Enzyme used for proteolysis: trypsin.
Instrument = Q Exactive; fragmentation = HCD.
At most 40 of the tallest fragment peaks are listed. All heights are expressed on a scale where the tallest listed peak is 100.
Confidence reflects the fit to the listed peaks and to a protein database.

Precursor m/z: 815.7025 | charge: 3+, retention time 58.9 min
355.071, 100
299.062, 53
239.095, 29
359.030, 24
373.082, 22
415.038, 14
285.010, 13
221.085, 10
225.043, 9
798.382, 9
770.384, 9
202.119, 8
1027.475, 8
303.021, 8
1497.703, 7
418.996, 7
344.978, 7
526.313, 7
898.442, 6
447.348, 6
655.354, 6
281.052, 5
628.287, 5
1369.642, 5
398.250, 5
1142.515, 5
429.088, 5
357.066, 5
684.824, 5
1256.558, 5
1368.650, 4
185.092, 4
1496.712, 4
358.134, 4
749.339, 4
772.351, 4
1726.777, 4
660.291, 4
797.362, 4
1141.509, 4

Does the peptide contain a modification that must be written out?
Modifications to report: none.

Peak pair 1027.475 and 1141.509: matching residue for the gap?
Gap of 114.034 observed, consistent with residue mass 114.043 for asparagine (N).

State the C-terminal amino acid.
Proline [P].

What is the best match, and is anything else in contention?
RQLQEDQENNLQDNQTSNSSP
ID confidence: very high

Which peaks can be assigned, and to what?
398.250 b3; 526.313 b4; 655.354 b5; 770.384 b6; 898.442 b7; 1027.475 b8; 1141.509 b9; 628.287 b10 2+; 1368.650 b11; 684.824 b11 2+; 1496.712 b12; 185.092 y2-H2O; 797.362 b13-H2O 2+; 1142.515 b9 M+1; 1369.642 b11 M+1

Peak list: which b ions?
b3, b4, b5, b6, b7, b8, b9, b10, b11 and b12.

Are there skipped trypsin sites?
1 altogether: after R1.

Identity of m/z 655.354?
Peak m/z 655.354 -> b5: the first 5 residues (RQLQE), charge 1+.

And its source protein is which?
PHD finger protein 3 (PHF3, Q92576), residues 1595 to 1615.